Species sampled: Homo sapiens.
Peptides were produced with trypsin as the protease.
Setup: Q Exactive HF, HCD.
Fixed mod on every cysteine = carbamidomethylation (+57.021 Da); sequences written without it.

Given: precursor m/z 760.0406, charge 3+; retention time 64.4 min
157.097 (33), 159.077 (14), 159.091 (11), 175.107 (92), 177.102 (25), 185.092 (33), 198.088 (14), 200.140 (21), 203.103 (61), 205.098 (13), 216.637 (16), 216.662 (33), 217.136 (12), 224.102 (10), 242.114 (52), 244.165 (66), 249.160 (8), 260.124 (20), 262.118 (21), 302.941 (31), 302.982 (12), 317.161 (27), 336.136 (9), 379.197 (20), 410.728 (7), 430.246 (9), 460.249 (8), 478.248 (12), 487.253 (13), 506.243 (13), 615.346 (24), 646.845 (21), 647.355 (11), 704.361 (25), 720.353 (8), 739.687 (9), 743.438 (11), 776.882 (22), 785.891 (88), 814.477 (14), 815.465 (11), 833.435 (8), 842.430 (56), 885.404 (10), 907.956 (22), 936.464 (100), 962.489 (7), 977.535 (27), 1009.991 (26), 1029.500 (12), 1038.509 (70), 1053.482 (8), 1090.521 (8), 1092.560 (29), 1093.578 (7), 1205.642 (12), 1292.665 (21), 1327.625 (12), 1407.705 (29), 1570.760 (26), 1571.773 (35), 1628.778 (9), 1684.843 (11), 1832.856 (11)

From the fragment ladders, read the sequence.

With a charge of 3+, the precursor at m/z 760.0406 amounts to 2277.100 Da as a neutral molecule.

y series, read from the C-terminus, starting from water plus a proton (19.018):
y2 244.165: +225.147 = perhaps K + P (order unknown)
y4 487.253: +243.088 = perhaps D + Q, or E + N, or G + W (order unknown)
y5 615.346: +128.093 = K
y6 743.438: +128.092 = K
y7 814.477: +71.039 = A
y8 977.535: +163.058 = Y
y9 1092.560: +115.025 = D
y10 1205.642: +113.082 = L/I
y11 1292.665: +87.023 = S
y12 1407.705: +115.040 = D
y13 1570.760: +163.055 = Y
The whole peptide (MH+) lies 707.35 above the last y ion, matching an open gap

The b series goes from the N-terminus, and its starting value is a proton (1.007):
b2 203.103: +202.096 = perhaps A + M, or T + T (order unknown)
b3 260.124: +57.021 = G

The complement of y 1570.760 lies 448.23 from b 260.124: an open gap

Sequence with mass gaps: [202.096 Da]G[448.23 Da]YDSLDYAKK[243.088 Da][225.147 Da]. L is written for L/I.

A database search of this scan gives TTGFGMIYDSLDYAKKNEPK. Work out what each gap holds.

202.096 = TT (calculated 202.095)
448.23 = FGMI (calculated 448.214)
243.088 = NE (calculated 243.086)
225.147 = PK (calculated 225.148)
Its calculated mass is 2277.099 Da, and the precursor gives 2277.100.

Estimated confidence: 99%
Explained peaks: 159.077 [int TG]; 175.107 [a2]; 177.102 [int GF-CO]; 185.092 [b2-H2O]; 200.140 [int AK]; 203.103 [b2]; 205.098 [int GF]; 242.114 [b3-H2O]; 244.165 [y2]; 260.124 [b3]; 262.118 [int GFG]; 336.136 [int FGM]; 487.253 [y4]; 615.346 [y5]; 646.845 [y11++]; 704.361 [y12++]; 743.438 [y6]; 776.882 [y13-H2O++]; 785.891 [y13++]; 814.477 [y7]; 833.435 [y14-H2O++]; 842.430 [y14++]; 907.956 [y15++]; 936.464 [y16++]; 977.535 [y8]; 1009.991 [y17++]; 1029.500 [y18-H2O++]; 1038.509 [y18++]; 1092.560 [y9]; 1205.642 [y10]; 1292.665 [y11]; 1407.705 [y12]; 1570.760 [y13]; 1571.773 [y13 13C]